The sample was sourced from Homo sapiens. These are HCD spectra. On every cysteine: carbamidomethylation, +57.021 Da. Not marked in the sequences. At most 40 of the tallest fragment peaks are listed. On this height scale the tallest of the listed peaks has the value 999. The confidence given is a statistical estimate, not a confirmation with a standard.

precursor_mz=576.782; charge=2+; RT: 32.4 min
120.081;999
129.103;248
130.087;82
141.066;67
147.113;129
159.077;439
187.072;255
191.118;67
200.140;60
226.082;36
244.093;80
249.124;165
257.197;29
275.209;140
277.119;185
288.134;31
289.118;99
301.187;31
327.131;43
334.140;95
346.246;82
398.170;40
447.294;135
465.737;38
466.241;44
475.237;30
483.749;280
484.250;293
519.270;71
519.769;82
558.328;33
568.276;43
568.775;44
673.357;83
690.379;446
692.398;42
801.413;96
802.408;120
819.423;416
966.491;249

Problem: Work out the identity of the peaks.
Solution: y1 = 147.113; y2 = 275.209; y3 = 346.246; y4 = 447.294; y6 = 690.379; y7 = 819.423; y8 = 966.491; y8^2+ = 483.749; y9^2+ = 519.270; b2 = 187.072; b3 = 334.140; y1-H2O = 129.103; y1-NH3 = 130.087; y2-H2O = 257.197; y5-H2O = 558.328; y6-NH3 = 673.357; y7-H2O = 801.413; y8-NH3^2+ = 475.237; a2 = 159.077; internal AK = 200.140; internal EN-H2O = 226.082; internal EN = 244.093; internal FE-CO = 249.124; internal FE = 277.119; internal TAK = 301.187; immonium F = 120.081; y8^2+ 13C = 484.250; y9^2+ 13C = 519.769

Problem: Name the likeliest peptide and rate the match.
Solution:
- DAFENETAKK - very high

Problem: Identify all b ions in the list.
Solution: b2 and b3.

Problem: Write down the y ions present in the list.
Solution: y1, y2, y3, y4, y6, y7, y8 and y9.

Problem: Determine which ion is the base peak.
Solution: The m/z 120.081 peak is immonium F, meaning the immonium ion of phenylalanine.

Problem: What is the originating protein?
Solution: Chromodomain-helicase-DNA-binding protein 1-like (CHD1L, Q86WJ1), residues 299 to 308.